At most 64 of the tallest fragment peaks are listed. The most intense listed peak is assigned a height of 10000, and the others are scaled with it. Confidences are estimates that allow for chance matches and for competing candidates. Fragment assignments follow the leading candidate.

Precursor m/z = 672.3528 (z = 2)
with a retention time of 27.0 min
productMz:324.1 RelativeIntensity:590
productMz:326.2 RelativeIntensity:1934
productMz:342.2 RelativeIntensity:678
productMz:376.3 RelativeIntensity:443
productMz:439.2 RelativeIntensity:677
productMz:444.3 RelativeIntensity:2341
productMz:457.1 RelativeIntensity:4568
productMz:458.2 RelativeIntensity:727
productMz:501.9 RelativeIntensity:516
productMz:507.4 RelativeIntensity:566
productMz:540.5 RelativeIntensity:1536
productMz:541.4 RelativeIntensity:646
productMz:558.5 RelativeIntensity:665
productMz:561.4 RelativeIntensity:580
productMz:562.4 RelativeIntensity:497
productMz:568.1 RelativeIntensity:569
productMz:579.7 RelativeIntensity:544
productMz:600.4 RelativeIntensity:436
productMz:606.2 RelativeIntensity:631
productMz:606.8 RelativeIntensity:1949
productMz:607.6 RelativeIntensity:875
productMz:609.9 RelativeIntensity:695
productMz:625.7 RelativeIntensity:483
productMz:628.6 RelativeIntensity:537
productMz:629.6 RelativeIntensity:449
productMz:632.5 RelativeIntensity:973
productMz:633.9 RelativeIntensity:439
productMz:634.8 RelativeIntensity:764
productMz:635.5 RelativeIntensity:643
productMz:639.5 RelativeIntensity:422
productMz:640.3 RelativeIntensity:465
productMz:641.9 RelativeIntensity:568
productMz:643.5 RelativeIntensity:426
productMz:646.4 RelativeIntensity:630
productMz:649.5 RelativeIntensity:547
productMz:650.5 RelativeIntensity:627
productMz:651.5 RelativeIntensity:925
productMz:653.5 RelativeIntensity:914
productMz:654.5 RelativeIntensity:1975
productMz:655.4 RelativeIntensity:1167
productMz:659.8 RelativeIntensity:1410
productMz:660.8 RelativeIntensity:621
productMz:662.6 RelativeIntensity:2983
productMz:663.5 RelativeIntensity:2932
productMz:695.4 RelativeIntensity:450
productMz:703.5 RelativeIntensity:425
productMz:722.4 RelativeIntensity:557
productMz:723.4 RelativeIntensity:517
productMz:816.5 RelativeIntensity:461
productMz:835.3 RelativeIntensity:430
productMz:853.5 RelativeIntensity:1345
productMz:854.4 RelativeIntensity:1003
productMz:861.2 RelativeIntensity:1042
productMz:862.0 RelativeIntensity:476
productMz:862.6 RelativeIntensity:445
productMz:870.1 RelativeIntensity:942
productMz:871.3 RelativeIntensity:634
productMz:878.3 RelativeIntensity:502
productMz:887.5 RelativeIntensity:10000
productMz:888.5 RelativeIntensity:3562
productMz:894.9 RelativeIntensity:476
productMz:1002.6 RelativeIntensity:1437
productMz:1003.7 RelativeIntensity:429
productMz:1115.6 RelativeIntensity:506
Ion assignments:
y5: 561.4
y8 +PKT: 887.5
y8 2+: 444.3
y9 +D: 1002.6
y9 2+: 501.9
y10 +L: 1115.6
y11 2+ +P: 606.8
b3 +MPL: 342.2
b4 +D: 457.1
b4-H2O: 439.2
b4 M+1: 458.2
y8 M+1: 888.5
y9 M+1: 1003.7
Best hit: MPLDPKTGEVTR - 99%
Formula: C57H98N16O19S | Calculated mass: 1342.6915 Da | Share of listed intensity explained: 40% | Bonds covered: 5 of 11 | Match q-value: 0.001 | Organism: Bacillus subtilis | Precursor neutral mass: 1342.691 Da | Order taken from the database: P5-T7, G8-R12

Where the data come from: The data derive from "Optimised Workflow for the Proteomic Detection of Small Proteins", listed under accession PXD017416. Taxonomy: Bacillus subtilis subsp. subtilis str. 168. Sample conditions: strain: 168 trp+; material: cells (intracellular proteins); extract: Arg-C digest; method: LTQ Orbitrap Elite, CID. Fragmentation type: CID. MS2 resolution: low (0.5 m/z tolerance).